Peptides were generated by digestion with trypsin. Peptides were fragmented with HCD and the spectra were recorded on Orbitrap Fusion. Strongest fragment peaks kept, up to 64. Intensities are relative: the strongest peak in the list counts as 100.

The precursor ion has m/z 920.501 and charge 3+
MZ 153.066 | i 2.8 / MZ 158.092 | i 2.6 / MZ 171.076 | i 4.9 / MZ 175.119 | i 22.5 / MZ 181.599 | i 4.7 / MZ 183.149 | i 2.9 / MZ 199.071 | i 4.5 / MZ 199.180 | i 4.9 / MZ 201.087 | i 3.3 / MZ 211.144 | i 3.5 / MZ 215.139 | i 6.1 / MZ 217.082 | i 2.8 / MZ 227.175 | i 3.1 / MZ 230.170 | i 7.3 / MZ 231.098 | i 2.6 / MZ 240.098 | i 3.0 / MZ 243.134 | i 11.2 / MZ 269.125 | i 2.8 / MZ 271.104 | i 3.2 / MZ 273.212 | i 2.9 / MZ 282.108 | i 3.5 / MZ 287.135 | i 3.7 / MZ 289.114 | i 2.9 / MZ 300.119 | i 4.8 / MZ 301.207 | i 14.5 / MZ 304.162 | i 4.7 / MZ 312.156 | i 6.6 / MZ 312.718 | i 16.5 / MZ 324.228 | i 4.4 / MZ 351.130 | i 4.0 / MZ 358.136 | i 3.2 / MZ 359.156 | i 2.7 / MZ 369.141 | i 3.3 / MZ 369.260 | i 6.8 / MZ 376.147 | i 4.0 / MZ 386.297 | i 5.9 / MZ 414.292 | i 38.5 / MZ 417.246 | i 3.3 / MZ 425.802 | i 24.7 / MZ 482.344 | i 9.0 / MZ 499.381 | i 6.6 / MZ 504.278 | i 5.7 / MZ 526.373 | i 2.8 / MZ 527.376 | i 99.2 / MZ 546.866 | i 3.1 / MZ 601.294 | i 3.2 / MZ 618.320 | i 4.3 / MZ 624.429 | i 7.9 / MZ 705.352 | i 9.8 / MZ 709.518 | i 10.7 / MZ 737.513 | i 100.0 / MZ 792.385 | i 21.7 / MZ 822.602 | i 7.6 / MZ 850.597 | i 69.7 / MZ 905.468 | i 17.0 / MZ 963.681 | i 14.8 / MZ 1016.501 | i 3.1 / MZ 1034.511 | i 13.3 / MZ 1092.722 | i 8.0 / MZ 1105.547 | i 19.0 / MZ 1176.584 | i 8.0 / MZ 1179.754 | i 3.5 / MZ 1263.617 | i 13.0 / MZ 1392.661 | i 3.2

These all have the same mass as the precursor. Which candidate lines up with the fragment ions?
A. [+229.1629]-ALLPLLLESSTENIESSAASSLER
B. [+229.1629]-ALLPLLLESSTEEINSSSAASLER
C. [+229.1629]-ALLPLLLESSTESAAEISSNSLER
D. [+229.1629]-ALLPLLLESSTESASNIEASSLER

(C)
In terms of matched b and y ions, the counts are 15 for A, 15 for B, 22 for C and 17 for D.

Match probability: 0.99
Assigned peaks:
- 158.092: y1-NH3
- 175.119: y1
- 183.149: int(LP-CO)
- 199.071: int(ES-H2O)
- 199.180: int(LL-CO)
- 201.087: int(AE)
- 211.144: int(LP)
- 215.139: int(LE-CO)
- 217.082: int(ES)
- 227.175: int(LL)
- 230.170: cleaved tag
- 231.098: int(TE)
- 243.134: int(LE)
- 271.104: int(SSN-H2O)
- 273.212: a1
- 287.135: y2-NH3
- 289.114: int(SSN)
- 301.207: b1
- 304.162: y2
- 324.228: int(LLP)
- 359.156: int(ESAA)
- 376.147: int(SSNS)
- 386.297: a2
- 414.292: b2
- 417.246: y3
- 499.381: a3
- 504.278: y4
- 527.376: b3
- 601.294: y5-NH3
- 618.320: y5
- 624.429: b4
- 705.352: y6
- 709.518: a5
- 737.513: b5
- 792.385: y7
- 822.602: a6
- 850.597: b6
- 905.468: y8
- 963.681: b7
- 1016.501: y9-H2O
- 1034.511: y9
- 1092.722: b8
- 1105.547: y10
- 1176.584: y11
- 1179.754: b9
- 1263.617: y12
- 1392.661: y13